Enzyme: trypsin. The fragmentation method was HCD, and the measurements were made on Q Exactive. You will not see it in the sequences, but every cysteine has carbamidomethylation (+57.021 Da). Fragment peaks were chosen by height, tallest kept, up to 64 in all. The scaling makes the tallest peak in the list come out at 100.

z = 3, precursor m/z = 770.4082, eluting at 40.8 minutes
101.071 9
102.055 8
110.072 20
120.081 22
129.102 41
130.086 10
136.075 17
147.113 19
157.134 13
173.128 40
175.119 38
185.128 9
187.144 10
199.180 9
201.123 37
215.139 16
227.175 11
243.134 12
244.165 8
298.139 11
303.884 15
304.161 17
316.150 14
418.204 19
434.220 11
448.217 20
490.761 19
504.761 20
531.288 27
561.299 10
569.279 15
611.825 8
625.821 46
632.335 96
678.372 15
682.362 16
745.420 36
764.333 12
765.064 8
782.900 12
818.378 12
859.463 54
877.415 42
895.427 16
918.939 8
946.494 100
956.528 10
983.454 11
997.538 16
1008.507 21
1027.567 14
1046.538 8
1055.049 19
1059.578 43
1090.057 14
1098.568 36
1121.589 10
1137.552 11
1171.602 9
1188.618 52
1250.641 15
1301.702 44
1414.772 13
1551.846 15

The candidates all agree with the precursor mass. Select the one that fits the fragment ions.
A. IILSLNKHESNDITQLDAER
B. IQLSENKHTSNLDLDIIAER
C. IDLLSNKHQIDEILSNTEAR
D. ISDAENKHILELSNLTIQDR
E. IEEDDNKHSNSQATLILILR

It is D, ISDAENKHILELSNLTIQDR. Matched b and y ions per candidate: 4 for A, 3 for B, 2 for C, 26 for D and 3 for E.

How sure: 0.99
Explained peaks: 175.119 is y1 | 418.204 is y3 | 531.288 is y4 | 632.335 is y5 | 745.420 is y6 | 859.463 is y7 | 946.494 is y8 | 1059.578 is y9 | 1188.618 is y10 | 1301.702 is y11 | 1551.846 is y13 | 997.538 is y17++ | 1055.049 is y18++ | 1098.568 is y19++ | 201.123 is b2 | 316.150 is b3 | 895.427 is b8 | 448.217 is b8++ | 1008.507 is b9 | 504.761 is b9++ | 1121.589 is b10 | 561.299 is b10++ | 1250.641 is b11 | 625.821 is b11++ | 682.362 is b12++ | 782.900 is b14++ | 1171.602 is y10-NH3 | 1046.538 is y18-NH3++ | 1090.057 is y19-NH3++ | 298.139 is b3-H2O | 877.415 is b8-H2O | 173.128 is a2 | 187.144 is internal LT-CO | 199.180 is internal IL-CO | 215.139 is internal LT | 227.175 is internal IL | 243.134 is internal LE | 101.071 is imm. Q | 102.055 is imm. E | 110.072 is imm. H